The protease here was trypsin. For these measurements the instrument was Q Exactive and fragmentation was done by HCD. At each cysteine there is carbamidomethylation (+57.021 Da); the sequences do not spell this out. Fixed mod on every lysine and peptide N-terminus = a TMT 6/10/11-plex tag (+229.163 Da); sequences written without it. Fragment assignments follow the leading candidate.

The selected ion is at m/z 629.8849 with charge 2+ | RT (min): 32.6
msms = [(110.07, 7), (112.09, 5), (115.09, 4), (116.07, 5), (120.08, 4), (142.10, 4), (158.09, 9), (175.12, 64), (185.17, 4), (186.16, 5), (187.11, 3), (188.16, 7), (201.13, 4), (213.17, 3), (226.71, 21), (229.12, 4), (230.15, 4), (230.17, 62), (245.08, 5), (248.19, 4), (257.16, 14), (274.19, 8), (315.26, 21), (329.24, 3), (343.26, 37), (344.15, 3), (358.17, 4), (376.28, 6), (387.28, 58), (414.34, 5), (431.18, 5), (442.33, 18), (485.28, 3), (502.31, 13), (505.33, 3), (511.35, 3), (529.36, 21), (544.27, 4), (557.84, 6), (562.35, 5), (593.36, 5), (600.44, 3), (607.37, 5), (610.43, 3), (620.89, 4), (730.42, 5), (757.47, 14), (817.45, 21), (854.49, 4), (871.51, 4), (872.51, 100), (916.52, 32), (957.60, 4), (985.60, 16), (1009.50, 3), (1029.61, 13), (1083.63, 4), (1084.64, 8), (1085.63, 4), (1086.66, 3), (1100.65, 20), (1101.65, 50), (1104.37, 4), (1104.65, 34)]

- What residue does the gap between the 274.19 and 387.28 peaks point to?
  A difference of 113.09 is observed; it matches leucine or isoleucine (L/I), residue mass 113.08.

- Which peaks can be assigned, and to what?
  112.09,immonium R-17
158.09,y1-17
175.12,y1
185.17,IV-28 internal
187.11,VS internal
201.13,VE-28 internal
213.17,IV internal
229.12,VE internal
230.17,cleaved tag
245.08,ED internal
257.16,y2-17
274.19,y2
315.26,a1
343.26,b1
344.15,VED internal
358.17,EDI internal
387.28,y3
414.34,a2
431.18,SVED internal
442.33,b2
485.28,y4-17
502.31,y4
511.35,b3-18
529.36,b3
620.89,parent-18(2+)
730.42,y6
757.47,b5
817.45,y7
854.49,b6-18
872.51,b6
916.52,y8
957.60,a7
985.60,b7

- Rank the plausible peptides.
  LVSVEDIVR
Reliability: high, 99%